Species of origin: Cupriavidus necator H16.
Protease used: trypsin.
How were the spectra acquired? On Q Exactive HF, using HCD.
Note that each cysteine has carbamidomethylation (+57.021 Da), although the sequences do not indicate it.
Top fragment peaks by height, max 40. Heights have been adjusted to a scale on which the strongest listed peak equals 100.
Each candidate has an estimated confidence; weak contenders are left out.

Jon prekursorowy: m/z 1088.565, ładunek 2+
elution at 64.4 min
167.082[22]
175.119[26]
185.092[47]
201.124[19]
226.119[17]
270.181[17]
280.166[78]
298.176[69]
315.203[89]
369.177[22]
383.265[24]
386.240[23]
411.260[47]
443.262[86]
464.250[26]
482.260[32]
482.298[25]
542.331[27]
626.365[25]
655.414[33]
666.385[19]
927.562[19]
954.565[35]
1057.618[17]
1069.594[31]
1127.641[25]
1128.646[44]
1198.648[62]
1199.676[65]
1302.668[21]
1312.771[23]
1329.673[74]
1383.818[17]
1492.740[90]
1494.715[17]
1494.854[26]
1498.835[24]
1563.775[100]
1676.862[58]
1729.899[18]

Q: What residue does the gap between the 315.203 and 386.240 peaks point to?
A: The separation is 71.037, consistent with alanine (A) at residue mass 71.037.

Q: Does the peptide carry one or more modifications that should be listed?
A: No modifications to list.

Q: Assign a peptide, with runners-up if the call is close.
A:
1. TTPSIIAYMEDGEILVGAPAK (99%)

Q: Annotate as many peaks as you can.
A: [(315.203, "y3 +PAK"), (386.240, "y4 +A"), (443.262, "y5 +G"), (542.331, "y6 +V"), (655.414, "y7 +L"), (954.565, "y10 +GEI"), (1069.594, "y11 +D"), (1329.673, "y13 +ME"), (1492.740, "y14 +Y"), (1563.775, "y15 +A"), (1676.862, "y16 +I"), (201.124, "y2-NH3"), (298.176, "y3-NH3"), (185.092, "b2-H2O"), (369.177, "b4-H2O"), (482.260, "b5-H2O"), (666.385, "b7-H2O"), (226.119, "GAP internal"), (270.181, "LVG internal"), (383.265, "ILVG internal"), (411.260, "PSII internal"), (482.298, "PSIIA internal")]